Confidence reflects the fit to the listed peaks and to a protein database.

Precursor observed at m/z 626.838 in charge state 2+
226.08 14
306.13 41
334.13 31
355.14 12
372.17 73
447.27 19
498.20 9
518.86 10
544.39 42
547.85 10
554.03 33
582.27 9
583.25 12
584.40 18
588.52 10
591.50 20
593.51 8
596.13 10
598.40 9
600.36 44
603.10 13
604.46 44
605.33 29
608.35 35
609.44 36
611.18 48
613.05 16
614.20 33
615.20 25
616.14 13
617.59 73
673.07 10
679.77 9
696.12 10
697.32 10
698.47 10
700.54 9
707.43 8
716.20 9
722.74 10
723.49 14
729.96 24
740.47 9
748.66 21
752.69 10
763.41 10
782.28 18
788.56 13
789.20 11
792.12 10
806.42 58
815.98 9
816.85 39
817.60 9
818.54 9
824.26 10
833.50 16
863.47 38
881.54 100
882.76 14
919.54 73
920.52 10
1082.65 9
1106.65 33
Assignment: [Carbamidomethyl]-IYLPHSLPQQ
Confidence: 90%
Monoisotopic mass: 1251.6612 Da; Explained intensity: 45%; Bond coverage: 6 of 9; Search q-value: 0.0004; Observed mass: 1251.661 Da; Stretches of unproven order: H5-L7, P8-Q9
What each peak is:
226.08 14 unassigned
306.13 41 a2+
334.13 31 b2+
355.14 12 y3-NH3+ or y6++
372.17 73 y3+
447.27 19 b3+
498.20 9 unassigned
518.86 10 unassigned
544.39 42 b4+
547.85 10 unassigned
554.03 33 b9++
582.27 9 unassigned
583.25 12 unassigned
584.40 18 unassigned
588.52 10 unassigned
591.50 20 unassigned
593.51 8 unassigned
596.13 10 unassigned
598.40 9 unassigned
600.36 44 unassigned
603.10 13 unassigned
604.46 44 unassigned
605.33 29 unassigned
608.35 35 unassigned
609.44 36 unassigned
611.18 48 unassigned
613.05 16 unassigned
614.20 33 unassigned
615.20 25 unassigned
616.14 13 unassigned
617.59 73 prec-H2O++
673.07 10 unassigned
679.77 9 unassigned
696.12 10 unassigned
697.32 10 unassigned
698.47 10 unassigned
700.54 9 unassigned
707.43 8 unassigned
716.20 9 unassigned
722.74 10 unassigned
723.49 14 unassigned
729.96 24 unassigned
740.47 9 a6+
748.66 21 unassigned
752.69 10 unassigned
763.41 10 unassigned
782.28 18 unassigned
788.56 13 unassigned
789.20 11 unassigned
792.12 10 unassigned
806.42 58 y7+
815.98 9 unassigned
816.85 39 unassigned
817.60 9 unassigned
818.54 9 unassigned
824.26 10 unassigned
833.50 16 unassigned
863.47 38 b7-H2O+
881.54 100 b7+
882.76 14 unassigned
919.54 73 y8+
920.52 10 y8+ 13C
1082.65 9 y9+
1106.65 33 b9+

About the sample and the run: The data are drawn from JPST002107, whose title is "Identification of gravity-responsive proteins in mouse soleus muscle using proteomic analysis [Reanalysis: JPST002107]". This sample is of Mus musculus origin. Experimental condition: strain: C57BL/6J; material: soleus muscle; treatment: hindlimb unloading. Digestion was done with trypsin. Which instrument? LTQ Orbitrap Elite. Fragment tolerance: 0.5 m/z.